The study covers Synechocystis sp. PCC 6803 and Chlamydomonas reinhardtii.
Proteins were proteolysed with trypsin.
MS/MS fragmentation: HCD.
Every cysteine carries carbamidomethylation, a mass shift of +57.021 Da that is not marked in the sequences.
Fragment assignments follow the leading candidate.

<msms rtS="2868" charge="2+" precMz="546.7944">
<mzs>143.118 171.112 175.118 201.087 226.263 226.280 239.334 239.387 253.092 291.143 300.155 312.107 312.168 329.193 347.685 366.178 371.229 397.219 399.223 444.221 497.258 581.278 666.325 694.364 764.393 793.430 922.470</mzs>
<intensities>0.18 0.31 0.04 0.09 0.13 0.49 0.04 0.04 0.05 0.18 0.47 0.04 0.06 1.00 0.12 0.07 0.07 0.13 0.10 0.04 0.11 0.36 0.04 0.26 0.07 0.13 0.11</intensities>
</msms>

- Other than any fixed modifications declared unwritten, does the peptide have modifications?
  Negative.

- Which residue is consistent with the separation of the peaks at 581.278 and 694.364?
  A residue mass of 113.084, that of leucine or isoleucine (L/I), matches the observed gap of 113.086.

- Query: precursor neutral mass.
  1091.574 Da, found by subtracting 1.00728 from the m/z and multiplying the difference by 2.

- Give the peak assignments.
  a2: 143.118
b2: 171.112
y1: 175.118
int AE: 201.087
int HD: 253.092
y5^2: 291.143
b3: 300.155
y3-17: 312.168
y3: 329.193
y6^2: 347.685
int IHD: 366.178
a4: 371.229
y7^2: 397.219
b4: 399.223
y4: 444.221
y9^2: 497.258
y5: 581.278
y6: 694.364
b7: 764.393
y7: 793.430
y8: 922.470

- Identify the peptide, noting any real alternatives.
  VAEVIHDPGR - near certain